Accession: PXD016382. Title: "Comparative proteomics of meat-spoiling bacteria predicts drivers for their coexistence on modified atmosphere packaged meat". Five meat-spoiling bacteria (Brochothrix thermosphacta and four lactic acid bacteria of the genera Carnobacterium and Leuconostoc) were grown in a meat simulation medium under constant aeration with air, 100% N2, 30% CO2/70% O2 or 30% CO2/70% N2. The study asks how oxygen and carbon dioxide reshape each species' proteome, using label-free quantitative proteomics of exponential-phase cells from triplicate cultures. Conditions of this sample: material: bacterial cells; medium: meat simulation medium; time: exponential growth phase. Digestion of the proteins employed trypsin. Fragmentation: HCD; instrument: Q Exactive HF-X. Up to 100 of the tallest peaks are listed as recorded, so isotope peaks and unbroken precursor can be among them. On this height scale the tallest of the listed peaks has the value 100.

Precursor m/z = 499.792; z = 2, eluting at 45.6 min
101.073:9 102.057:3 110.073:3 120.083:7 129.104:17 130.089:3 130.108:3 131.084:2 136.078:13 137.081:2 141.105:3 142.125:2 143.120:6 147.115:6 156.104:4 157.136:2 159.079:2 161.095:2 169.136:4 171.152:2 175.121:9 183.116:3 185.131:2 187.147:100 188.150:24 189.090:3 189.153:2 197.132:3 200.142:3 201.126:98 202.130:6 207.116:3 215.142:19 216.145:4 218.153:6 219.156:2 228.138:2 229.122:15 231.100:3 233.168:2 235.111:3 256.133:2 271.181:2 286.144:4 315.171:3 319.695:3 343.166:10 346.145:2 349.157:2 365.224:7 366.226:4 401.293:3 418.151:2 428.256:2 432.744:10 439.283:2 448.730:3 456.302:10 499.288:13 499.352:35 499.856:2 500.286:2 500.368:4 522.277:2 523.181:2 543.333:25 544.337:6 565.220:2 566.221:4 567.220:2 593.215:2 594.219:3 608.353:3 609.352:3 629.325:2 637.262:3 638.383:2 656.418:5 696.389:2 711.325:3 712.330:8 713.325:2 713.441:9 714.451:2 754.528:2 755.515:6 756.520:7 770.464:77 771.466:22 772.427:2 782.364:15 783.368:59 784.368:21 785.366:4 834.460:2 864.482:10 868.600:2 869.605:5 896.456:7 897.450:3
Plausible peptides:
1. DIGGISPLAR - 98%
Chemical formula: C43H75N13O14
Calculated monoisotopic mass: 997.5556 Da
Cleavages seen: 6 of 9
From protein: Coproporphyrin III ferrochelatase (hemH, A0A2X0R689)
Position in protein: 47-56
Order not fixed by the main ion series: D1-I2, P7-A9
Peak identities: a2 201.126; y8 770.464; y5 543.333; y8 13C 771.466; b2 229.122; y4 456.302; b4 343.166; y1 175.121; y7 713.441; a2 13C 202.130; y5 13C 544.337; y6 656.418; b3 286.144; a4 315.171; y7 13C 714.451; int. IGG 228.138